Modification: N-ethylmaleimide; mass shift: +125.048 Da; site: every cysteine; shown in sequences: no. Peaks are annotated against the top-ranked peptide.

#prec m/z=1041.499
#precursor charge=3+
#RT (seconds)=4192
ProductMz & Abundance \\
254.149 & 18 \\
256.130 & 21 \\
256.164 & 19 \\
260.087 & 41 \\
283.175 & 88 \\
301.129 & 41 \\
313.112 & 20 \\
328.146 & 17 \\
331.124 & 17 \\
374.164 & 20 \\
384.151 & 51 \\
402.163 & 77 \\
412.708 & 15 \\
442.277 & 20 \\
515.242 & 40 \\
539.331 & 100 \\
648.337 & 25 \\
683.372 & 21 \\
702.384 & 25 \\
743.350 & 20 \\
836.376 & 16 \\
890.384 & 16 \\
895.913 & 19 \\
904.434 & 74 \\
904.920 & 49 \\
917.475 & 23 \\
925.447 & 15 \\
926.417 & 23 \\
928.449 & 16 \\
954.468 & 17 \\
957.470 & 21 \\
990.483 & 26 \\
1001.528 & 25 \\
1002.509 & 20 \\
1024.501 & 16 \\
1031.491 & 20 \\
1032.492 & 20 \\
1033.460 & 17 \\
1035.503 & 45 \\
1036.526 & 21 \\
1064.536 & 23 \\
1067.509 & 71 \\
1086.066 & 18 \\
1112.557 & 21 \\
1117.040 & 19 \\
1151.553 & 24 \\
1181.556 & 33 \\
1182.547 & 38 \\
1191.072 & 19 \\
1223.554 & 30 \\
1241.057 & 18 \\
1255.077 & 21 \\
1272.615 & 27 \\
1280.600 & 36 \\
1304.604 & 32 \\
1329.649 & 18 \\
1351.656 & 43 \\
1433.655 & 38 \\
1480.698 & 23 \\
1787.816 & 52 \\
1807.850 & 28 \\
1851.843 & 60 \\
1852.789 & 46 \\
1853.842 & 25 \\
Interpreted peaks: 539.331 y5; 283.175 int PGK; 402.163 b5; 1067.509 y18^2; 1851.843 y15; 384.151 b5-H2O; 1035.503 precursor-H2O^3; 1351.656 b14-NH3; 260.087 b3; 515.242 b6; 1181.556 y20-H2O^2; 1304.604 y22^2; 1272.615 y22-CH4SO^2; 990.483 y16^2; 702.384 y6; 917.475 y8; 926.417 y15^2; 1480.698 y26-H2O^2; 1064.536 y9; 1255.077 y21^2; 743.350 b8; 374.164 a5; 442.277 y4; 313.112 b4-H2O; 256.164 int AAI; 1117.040 y19^2; 254.149 int VPG; 331.124 b4; 890.384 b9
First choice: SGDAAIVEM[Oxidation]VPGKPM[Oxidation]CVESFSQYPPLGR (confidence 90%)
Modifications: oxidation on M9 and oxidation on M15 | Monoisotopic mass: 3121.4559 Da | Intensity explained: 53% | Backbone bonds with an ion: 15 of 27 | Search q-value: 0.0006 | Neutral mass: 3121.475 Da | Residues whose order the peaks leave open: S1-D3, P11-G12, P14-S19, S21-Q22, P25-R28

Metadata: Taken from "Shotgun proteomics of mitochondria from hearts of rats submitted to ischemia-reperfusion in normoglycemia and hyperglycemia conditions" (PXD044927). Material from Rattus norvegicus was analysed. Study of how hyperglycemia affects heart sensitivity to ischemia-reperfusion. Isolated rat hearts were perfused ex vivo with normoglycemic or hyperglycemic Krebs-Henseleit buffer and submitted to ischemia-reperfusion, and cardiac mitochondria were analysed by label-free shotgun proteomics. Recorded for this sample: material: cardiac mitochondria; treatment: ex vivo ischemia-reperfusion; medium: hyperglycemic Krebs-Henseleit buffer. The protease here was trypsin. Instrument used: Q Exactive HF.